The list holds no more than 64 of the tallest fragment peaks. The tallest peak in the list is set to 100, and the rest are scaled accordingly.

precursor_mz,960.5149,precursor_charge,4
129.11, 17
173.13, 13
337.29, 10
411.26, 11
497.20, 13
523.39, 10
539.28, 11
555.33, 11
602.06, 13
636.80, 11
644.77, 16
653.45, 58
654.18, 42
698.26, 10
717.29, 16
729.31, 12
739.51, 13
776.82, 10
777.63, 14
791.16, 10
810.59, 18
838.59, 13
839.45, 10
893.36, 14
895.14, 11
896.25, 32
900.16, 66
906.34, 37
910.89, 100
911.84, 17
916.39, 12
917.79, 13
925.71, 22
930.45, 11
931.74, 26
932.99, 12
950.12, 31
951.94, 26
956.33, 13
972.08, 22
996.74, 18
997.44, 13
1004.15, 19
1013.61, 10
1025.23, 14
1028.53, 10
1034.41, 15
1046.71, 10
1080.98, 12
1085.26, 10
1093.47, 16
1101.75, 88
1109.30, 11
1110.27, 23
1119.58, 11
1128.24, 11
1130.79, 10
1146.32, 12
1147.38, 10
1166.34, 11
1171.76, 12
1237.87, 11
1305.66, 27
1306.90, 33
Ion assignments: 602.06 y5, 739.51 y6 +H, 838.59 y7 +V, 1305.66 y12, 653.45 y12(2+), 931.74 y18(2+), 1025.23 b21(2+), 906.34 b9-18, 1093.47 b11-17, 129.11 a1 or y1-18, 910.89 b28(3+) or y27(3+), 956.33 precursor-18(4+)
First choice: [+43.0058]-LSPGDKVIAGESVDVKPGNAAPIGSMPVGTIVHNVELK - 0.25; alternatively LSPGDK[+43.0058]VIAGESVDVKPGNAAPIGSMPVGTIVHNVELK - 0.10; alternatively something unlisted - 0.65
The fragments leave the site open.

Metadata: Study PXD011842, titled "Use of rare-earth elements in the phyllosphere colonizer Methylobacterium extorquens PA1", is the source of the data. The sample derives from Methylorubrum extorquens PA1. Protease used: trypsin. For these measurements the instrument was Orbitrap Fusion and fragmentation was done by HCD. Fragment tolerance: 0.5 m/z.